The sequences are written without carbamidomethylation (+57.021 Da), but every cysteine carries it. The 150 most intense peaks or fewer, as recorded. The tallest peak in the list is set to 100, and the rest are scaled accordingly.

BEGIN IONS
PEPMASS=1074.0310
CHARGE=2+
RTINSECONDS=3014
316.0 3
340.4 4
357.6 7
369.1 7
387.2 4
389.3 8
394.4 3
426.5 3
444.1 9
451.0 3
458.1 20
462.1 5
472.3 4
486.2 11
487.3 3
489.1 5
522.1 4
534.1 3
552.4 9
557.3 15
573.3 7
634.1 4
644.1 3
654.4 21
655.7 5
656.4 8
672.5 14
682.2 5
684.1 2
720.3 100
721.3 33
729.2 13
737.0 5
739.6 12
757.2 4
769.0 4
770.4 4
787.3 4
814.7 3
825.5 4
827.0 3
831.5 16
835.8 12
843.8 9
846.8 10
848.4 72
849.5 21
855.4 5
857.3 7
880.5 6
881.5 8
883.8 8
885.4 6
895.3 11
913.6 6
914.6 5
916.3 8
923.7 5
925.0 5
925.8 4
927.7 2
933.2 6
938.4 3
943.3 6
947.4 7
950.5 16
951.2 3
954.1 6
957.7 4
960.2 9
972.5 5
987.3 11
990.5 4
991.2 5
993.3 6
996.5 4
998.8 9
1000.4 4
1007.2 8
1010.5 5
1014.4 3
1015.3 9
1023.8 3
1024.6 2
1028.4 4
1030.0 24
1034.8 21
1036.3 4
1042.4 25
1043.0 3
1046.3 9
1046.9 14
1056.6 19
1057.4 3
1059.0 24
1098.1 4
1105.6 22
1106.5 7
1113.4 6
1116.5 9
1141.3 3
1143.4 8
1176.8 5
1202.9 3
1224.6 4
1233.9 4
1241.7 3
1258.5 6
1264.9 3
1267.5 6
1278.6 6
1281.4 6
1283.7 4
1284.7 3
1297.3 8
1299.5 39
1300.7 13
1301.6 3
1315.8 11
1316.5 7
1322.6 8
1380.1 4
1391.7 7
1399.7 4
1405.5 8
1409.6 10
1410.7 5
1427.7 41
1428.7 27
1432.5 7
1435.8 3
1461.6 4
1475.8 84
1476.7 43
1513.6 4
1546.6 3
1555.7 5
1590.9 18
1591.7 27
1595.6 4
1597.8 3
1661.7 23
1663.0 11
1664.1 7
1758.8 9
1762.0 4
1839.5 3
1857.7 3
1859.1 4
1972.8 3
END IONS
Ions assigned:
389.3	y3
552.4	y4
720.3	y6
848.4	y7
947.4	y8
1034.8	y9
1105.6	y10
1475.8	y14
1590.9	y15
1661.7	y16
960.2	y19++
316.0	b3
387.2	b4
486.2	b5
557.3	b6
672.5	b7
1042.4	b11
1113.4	b12
1299.5	b14
1427.7	b15
1595.6	b17
1758.8	b18
1972.8	b20
369.1	b4-H2O
654.4	b7-H2O
1409.6	b15-H2O
458.1	a5
831.5	y16++ or y7-NH3
487.3	b5 isotope
721.3	y6 isotope
849.5	y7 isotope
1106.5	y10 isotope
1300.7	b14 isotope
1428.7	b15 isotope
1476.7	y14 isotope
Best candidate: VESAVADPDSAASVQPAYVDR
Estimated probability: 0.99
Formula: C91H143N25O35
Monoisotopic mass: 2146.0178 Da
Error: +13.8 ppm
Intensity explained: 52%

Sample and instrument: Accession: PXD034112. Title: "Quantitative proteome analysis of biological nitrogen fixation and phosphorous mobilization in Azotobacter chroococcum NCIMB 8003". Digested with trypsin. Instrument used: Orbitrap Fusion. Fragmentation used: CID. Expect fragment mass errors of up to 0.5 m/z.